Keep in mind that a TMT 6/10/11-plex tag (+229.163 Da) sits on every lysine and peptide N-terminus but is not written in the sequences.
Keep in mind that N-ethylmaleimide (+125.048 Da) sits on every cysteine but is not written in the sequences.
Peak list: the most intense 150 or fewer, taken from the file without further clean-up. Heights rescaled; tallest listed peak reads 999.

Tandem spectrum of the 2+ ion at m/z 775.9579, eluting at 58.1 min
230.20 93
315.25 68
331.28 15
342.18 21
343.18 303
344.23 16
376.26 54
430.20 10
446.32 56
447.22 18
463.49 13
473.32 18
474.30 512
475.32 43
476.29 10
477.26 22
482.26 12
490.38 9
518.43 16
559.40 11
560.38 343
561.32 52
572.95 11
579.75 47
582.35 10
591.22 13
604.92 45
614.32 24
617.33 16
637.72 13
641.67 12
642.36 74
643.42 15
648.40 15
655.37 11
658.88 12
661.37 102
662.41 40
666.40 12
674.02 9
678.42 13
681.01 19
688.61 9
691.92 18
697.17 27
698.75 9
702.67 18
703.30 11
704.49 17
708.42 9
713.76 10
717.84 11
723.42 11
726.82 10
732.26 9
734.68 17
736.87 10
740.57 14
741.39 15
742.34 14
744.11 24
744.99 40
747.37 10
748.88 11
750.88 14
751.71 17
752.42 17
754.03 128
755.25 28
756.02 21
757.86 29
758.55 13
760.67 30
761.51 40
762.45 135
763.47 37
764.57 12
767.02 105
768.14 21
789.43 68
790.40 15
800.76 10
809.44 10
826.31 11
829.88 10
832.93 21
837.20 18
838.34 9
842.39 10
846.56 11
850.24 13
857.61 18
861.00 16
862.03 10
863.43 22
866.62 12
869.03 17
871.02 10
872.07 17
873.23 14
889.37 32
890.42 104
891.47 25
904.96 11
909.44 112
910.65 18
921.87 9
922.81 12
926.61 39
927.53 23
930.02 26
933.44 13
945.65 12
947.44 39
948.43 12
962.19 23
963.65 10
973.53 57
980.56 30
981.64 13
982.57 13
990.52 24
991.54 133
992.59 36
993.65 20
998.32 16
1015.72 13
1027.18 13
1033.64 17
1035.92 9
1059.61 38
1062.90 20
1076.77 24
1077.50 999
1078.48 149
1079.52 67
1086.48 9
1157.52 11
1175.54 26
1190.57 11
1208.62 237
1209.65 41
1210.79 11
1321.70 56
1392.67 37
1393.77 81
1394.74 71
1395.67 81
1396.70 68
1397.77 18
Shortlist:
#1 LMPAFTTPSK: almost certain
Modifications: only the fixed ones | Calculated monoisotopic mass: 1549.8944 Da | Matched intensity: 62% | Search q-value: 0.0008 | Protein: Endoplasmic reticulum mannosyl-oligosaccharide 1,2-alpha-mannosidase (Man1b1, A2AJ15) | Location: 321-330
Explained peaks: [(315.25, "a_1"), (343.18, "b_1"), (376.26, "y_1"), (474.30, "b_2"), (475.32, "b_2 M+1"), (560.38, "y_3"), (561.32, "y_3 M+1"), (604.92, "y_9^2+"), (614.32, "a_4"), (642.36, "b_4"), (643.42, "b_4 M+1"), (661.37, "y_4"), (662.41, "y_4 M+1"), (761.51, "a_5"), (762.45, "y_5"), (763.47, "y_5 M+1"), (767.02, "precursor-H2O^2+"), (789.43, "b_5"), (790.40, "b_5 M+1"), (890.42, "b_6"), (909.44, "y_6"), (973.53, "b_7-H2O"), (980.56, "y_7"), (981.64, "y_7 M+1"), (991.54, "b_7"), (992.59, "b_7 M+1"), (1059.61, "y_8-H2O"), (1077.50, "y_8"), (1078.48, "y_8 M+1"), (1175.54, "b_9"), (1208.62, "y_9"), (1209.65, "y_9 M+1")]

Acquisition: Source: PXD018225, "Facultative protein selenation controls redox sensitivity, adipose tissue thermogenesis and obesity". In terms of species, the sample is from Mus musculus. The proteins had been digested by trypsin. Fragmentation by CID; spectra measured on LTQ Orbitrap Velos. MS2 resolution: low (0.5 m/z tolerance).